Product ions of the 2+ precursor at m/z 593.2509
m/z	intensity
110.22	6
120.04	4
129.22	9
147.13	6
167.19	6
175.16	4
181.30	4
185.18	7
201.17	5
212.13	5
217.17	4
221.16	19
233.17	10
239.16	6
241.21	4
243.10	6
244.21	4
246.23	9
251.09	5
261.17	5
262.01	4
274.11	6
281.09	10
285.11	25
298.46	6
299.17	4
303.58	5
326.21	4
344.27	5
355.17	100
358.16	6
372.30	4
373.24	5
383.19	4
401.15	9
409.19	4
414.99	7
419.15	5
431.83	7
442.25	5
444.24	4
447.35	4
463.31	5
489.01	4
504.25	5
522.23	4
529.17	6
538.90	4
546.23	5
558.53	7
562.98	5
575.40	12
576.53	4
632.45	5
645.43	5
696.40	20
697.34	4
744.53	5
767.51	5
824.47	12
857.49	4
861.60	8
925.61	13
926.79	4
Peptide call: EMTGAGMM[Oxidation]DVK
Confidence in the match: toss-up
Lower-ranked matches: EMTGAGM[Oxidation]MDVK (toss-up)
Protein's organism: Deinococcus radiodurans
What each peak is (top candidate):
110.22	6	unknown
120.04	4	unknown
129.22	9	y1-H2O
147.13	6	y1
167.19	6	unknown
175.16	4	unknown
181.30	4	unknown
185.18	7	unknown
201.17	5	unknown
212.13	5	unknown
217.17	4	unknown
221.16	19	unknown
233.17	10	a2
239.16	6	unknown
241.21	4	unknown
243.10	6	b2-H2O
244.21	4	unknown
246.23	9	y2
251.09	5	unknown
261.17	5	b2
262.01	4	unknown
274.11	6	unknown
281.09	10	unknown
285.11	25	unknown
298.46	6	unknown
299.17	4	unknown
303.58	5	unknown
326.21	4	unknown
344.27	5	unknown
355.17	100	unknown
358.16	6	unknown
372.30	4	unknown
373.24	5	unknown
383.19	4	unknown
401.15	9	b4-H2O
409.19	4	unknown
414.99	7	unknown
419.15	5	b4
431.83	7	unknown
442.25	5	unknown
444.24	4	unknown
447.35	4	unknown
463.31	5	y9²⁺
489.01	4	unknown
504.25	5	unknown
522.23	4	unknown
529.17	6	unknown
538.90	4	unknown
546.23	5	unknown
558.53	7	unknown
562.98	5	unknown
575.40	12	unknown
576.53	4	unknown
632.45	5	unknown
645.43	5	unknown
696.40	20	y6
697.34	4	y6 iso1
744.53	5	unknown
767.51	5	y7
824.47	12	y8
857.49	4	unknown
861.60	8	unknown
925.61	13	y9
926.79	4	y9 iso1

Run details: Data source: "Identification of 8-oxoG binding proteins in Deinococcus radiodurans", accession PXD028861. Biological source: Deinococcus radiodurans R1 = ATCC 13939 = DSM 20539. Sample conditions: strain: R1 (ATCC 13939); material: whole-cell lysate; genotype: wild type; treatment: 8-oxoG-modified RNA bait; medium: TGY; time: harvested at OD600 0.8; extract: RNA affinity pull-down eluate. Digestion: trypsin. Fragmentation = HCD. Expect fragment mass errors of up to 0.5 m/z.